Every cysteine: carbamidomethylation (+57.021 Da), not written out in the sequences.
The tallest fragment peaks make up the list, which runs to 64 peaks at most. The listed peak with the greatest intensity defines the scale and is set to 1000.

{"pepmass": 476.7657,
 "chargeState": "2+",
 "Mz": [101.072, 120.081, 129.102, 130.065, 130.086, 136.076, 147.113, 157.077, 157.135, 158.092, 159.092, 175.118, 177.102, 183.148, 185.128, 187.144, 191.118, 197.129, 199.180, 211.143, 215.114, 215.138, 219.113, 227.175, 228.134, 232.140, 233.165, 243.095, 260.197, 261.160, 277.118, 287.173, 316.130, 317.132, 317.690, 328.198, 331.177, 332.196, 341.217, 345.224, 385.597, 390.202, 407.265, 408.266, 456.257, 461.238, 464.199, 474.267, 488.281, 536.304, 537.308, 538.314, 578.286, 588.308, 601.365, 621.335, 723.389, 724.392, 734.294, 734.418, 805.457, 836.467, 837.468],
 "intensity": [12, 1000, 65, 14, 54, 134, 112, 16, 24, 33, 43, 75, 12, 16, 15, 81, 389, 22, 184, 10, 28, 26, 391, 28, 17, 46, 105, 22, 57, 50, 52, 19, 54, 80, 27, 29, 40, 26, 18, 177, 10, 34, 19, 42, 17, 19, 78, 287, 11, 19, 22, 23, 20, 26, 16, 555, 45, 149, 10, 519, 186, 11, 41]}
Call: FALFEIGR, near certain
PTMs: none; Share of listed intensity explained: 70%; Bond coverage: 7 of 7; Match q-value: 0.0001; Protein: Alpha-2-HS-glycoprotein 2 (ahsg2, A5WWI5); Residues: 207-214; Organism: Danio rerio; Precursor neutral mass: 951.517 Da
Ion assignments: 120.081 immonium F, 157.135 internal AL-CO, 158.092 y1-NH3, 175.118 y1, 185.128 internal AL, 191.118 a2, 215.114 y2-NH3, 219.113 b2, 232.140 y2, 233.165 internal LF-CO, 261.160 internal LF, 277.118 internal FE, 328.198 y3-NH3, 332.196 b3, 345.224 y3, 390.202 internal LFE, 456.257 y4-H2O, 461.238 internal ALFE, 474.267 y4, 621.335 y5, 734.418 y6, 805.457 y7

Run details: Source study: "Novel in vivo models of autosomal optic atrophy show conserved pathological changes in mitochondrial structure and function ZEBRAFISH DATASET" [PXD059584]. In terms of species, the sample is from Danio rerio. Experimental condition: material: larval heads. Digestion protease: trypsin. Analysis was carried out on Q Exactive. Fragment peaks have been charge-reduced to 1+ wherever their charge could be determined.